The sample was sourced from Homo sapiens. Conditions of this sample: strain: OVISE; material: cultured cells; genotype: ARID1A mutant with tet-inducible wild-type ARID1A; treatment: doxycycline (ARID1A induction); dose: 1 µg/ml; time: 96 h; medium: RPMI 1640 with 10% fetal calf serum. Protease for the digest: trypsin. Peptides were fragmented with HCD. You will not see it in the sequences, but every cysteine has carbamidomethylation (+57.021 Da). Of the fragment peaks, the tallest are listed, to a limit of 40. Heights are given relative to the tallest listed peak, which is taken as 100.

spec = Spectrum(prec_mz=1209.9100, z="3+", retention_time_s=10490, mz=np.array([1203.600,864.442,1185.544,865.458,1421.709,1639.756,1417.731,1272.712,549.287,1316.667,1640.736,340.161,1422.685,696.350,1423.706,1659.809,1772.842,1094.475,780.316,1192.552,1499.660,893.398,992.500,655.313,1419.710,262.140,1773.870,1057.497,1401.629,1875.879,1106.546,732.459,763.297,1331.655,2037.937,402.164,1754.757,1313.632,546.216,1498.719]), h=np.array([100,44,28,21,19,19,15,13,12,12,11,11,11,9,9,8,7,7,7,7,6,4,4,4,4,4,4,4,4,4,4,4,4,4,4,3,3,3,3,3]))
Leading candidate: TSQNDAYLNSPSLNFVTDNQTLPNQPAFSSIDK with an M+1 precursor (prob. 45%) or TSQNDAYLNSPSLN[Deamidated]FVTDNQTLPNQPAFSSIDK (prob. 40%)
A deamidated peptide is hard to tell from a heavier isotope of the unmodified one.
Matched peaks, taking the likeliest candidate: y2 at 262.140 | PNQ internal at 340.161 | b5 at 546.216 | y5 at 549.287 | y6 at 696.350 | b7-NH3 at 763.297 | b7 at 780.316 | y8 at 864.442 | b8 at 893.398 | y9 at 992.500 | b10 at 1094.475 | y10 at 1106.546 | y11 at 1203.600 | y12 at 1316.667 | y13 at 1417.731 | y15 at 1659.809 | y17 at 1875.879